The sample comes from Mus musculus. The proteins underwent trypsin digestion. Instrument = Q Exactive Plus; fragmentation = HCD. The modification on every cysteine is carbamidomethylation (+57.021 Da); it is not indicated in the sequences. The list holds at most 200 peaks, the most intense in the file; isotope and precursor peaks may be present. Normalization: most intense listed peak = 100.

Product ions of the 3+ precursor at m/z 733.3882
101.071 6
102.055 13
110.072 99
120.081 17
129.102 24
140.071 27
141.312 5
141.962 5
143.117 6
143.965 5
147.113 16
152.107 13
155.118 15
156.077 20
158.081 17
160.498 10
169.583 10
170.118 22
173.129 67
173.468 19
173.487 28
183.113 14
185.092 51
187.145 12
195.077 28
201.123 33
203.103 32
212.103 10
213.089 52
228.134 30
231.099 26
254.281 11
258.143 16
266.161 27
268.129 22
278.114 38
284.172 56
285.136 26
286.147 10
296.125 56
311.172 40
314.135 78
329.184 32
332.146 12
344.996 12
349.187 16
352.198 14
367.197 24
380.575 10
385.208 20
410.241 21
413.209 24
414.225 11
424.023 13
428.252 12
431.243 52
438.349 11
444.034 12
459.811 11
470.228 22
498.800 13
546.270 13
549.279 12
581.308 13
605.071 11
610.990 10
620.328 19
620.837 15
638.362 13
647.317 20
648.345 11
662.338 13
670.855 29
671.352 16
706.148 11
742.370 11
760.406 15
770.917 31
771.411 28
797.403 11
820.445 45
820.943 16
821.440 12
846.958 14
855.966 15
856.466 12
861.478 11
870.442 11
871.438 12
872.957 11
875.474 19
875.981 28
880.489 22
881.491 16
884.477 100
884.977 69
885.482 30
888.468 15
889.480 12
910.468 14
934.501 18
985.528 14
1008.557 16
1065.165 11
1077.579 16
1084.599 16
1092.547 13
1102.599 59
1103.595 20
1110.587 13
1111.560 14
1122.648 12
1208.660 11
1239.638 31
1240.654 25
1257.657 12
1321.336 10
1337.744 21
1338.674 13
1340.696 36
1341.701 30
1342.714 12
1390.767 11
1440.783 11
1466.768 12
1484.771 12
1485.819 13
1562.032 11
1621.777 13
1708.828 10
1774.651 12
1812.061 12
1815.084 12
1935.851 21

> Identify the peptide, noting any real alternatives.
1) ETTVGAVTVTHK[hydroxyisobutyryl]QLTDFHK | 90%

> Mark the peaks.
147.113 (y1) | 284.172 (y2) | 431.243 (y3) | 546.270 (y4) | 647.317 (y5) | 760.406 (y6) | 888.468 (y7) | 1102.599 (y8) | 1239.638 (y9) | 620.328 (y9^2) | 1340.696 (y10) | 670.855 (y10^2) | 770.917 (y12^2) | 820.445 (y13^2) | 855.966 (y14^2) | 231.099 (b2) | 332.146 (b3) | 884.477 (b16^2) | 129.102 (y1-H2O) | 266.161 (y2-H2O) | 870.442 (y7-H2O) | 871.438 (y7-NH3) | 1084.599 (y8-H2O) | 662.338 (y10-NH3^2) | 846.958 (y14-H2O^2) | 875.474 (y15-H2O^2) | 875.981 (y15-NH3^2) | 213.089 (b2-H2O) | 314.135 (b3-H2O) | 413.209 (b4-H2O) | 470.228 (b5-H2O) | 102.055 (a1) | 203.103 (a2) | 173.129 (internal-TV-CO) | 183.113 (internal-TV-H2O) | 201.123 (internal-TV) | 228.134 (internal-VGA) | 285.136 (internal-FH) | 329.184 (internal-TVGA) | 352.198 (internal-HK[hydroxyisobutyryl]) | 581.308 (internal-THK[hydroxyisobutyryl]Q) | 101.071 (Q immonium) | 110.072 (H immonium) | 120.081 (F immonium) | 671.352 (y10^2 13C) | 820.943 (y13^2 13C) | 821.440 (y13^2 13C2) | 856.466 (y14^2 13C) | 884.977 (b16^2 13C) | 885.482 (b16^2 13C2) | 1103.595 (y8 13C) | 1341.701 (y10 13C) | 1342.714 (y10 13C2)

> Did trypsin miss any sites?
No missed sites.